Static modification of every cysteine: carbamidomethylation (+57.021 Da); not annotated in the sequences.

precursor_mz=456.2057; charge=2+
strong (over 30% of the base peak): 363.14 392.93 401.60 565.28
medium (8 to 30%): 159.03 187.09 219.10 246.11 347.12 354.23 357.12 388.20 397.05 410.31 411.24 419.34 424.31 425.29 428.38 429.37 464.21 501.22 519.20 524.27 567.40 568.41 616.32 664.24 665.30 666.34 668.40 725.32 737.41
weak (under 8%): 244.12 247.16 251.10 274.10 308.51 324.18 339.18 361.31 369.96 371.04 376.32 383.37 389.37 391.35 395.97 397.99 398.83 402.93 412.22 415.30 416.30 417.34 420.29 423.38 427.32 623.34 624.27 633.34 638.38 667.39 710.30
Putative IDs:
1. DACTAFAR, probability 99%
PTMs: only the fixed ones | Chemical formula: C37H58N12O13S | Explained intensity: 32% | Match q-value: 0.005 | Precursor neutral mass: 910.397 Da | Termini: one end was not made by the enzyme | Order not fixed by the main ion series: D1-A2
Fragment matches:
y2: 246.11
y4: 464.21
y5: 565.28
y6: 725.32
y6(2+): 363.14
b2: 187.09
b3: 347.12
b5: 519.20
b6: 666.34
b7: 737.41
b5-H2O: 501.22
a2: 159.03

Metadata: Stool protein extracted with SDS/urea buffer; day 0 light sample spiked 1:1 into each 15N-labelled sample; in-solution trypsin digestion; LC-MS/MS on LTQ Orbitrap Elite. Conditions of this sample: organism: Mus musculus gut microbiota; material: stool; treatment: 15N-labelled diet; mixture: labelled sample plus unlabelled day 0 reference. The enzyme used for digestion was trypsin. For these measurements the instrument was LTQ Orbitrap Elite and fragmentation was done by CID. Fragment tolerance: 0.5 m/z.